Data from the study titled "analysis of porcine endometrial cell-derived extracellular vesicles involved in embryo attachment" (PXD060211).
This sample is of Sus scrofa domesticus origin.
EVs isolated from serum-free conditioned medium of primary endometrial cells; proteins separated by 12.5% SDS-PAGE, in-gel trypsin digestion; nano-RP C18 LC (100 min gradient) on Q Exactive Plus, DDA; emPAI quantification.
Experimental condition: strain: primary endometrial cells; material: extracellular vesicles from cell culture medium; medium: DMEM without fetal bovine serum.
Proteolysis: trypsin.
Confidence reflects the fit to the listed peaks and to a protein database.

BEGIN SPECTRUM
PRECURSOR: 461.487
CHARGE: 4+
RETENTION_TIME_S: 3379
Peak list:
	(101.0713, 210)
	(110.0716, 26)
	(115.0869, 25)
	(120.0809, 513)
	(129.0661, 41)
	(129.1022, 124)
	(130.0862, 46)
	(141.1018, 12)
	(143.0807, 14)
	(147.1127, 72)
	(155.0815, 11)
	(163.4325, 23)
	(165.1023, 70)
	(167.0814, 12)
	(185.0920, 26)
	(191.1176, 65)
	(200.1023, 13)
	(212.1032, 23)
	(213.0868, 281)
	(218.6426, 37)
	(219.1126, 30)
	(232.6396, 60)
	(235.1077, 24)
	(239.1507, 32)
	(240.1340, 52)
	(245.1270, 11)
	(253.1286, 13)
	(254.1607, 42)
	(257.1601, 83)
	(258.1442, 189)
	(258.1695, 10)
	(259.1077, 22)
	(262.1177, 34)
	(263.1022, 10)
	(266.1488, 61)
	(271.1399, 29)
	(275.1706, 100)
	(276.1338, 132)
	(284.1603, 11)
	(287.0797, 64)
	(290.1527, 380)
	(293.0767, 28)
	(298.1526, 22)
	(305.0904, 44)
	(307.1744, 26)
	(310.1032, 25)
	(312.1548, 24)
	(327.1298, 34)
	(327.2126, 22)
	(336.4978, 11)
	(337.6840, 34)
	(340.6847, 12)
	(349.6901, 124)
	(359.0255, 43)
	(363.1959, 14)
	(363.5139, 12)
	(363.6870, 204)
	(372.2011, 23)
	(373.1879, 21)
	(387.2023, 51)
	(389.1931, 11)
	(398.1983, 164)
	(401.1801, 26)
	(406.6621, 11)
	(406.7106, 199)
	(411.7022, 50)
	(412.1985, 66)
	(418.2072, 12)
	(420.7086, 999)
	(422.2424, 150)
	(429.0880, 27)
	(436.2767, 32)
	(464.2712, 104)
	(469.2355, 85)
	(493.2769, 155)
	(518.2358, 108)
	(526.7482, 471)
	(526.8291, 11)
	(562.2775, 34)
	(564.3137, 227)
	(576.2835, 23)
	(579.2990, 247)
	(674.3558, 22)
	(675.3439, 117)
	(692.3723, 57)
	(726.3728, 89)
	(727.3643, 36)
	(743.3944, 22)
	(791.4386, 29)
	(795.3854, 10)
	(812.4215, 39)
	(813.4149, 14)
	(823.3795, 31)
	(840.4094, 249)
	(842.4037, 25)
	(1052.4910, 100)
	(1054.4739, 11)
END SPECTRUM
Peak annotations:
147.1127: y1
275.1706: y2
422.2424: y3
493.2769: y4
564.3137: y5
692.3723: y6
791.4386: y7
327.2126: b3
464.2712: b4
232.6396: b4++
579.2990: b5
290.1527: b5++
726.3728: b6
363.6870: b6++
840.4094: b7
420.7086: b7++
469.2355: b8++
1052.4910: b9
526.7482: b9++
576.2835: b10++
129.1022: y1-H2O
130.0862: y1-NH3
257.1601: y2-H2O
258.1442: y2-NH3
675.3439: y6-NH3
562.2775: b5-NH3
823.3795: b7-NH3
411.7022: b7-H2O++
412.1985: b7-NH3++
518.2358: b9-NH3++
436.2767: a4
115.0869: int. AA-CO
143.0807: int. AA
185.0920: int. PD-CO
191.1176: int. AF-CO
200.1023: int. QA
212.1032: int. NP
213.0868: int. PD
219.1126: int. AF
235.1077: int. DF-CO
262.1177: int. FN
263.1022: int. DF
271.1399: int. QAA
276.1338: int. FQ
312.1548: int. PDV
327.1298: int. NPD
418.2072: int. QAAF
101.0713: immonium Q
110.0716: immonium H
120.0809: immonium F
First choice: RLGHDFNPDVQAAFQK
Match probability: 0.99
Elemental formula: C82H123N25O24 | Theoretical neutral mass: 1841.9173 Da | Share of listed intensity explained: 79%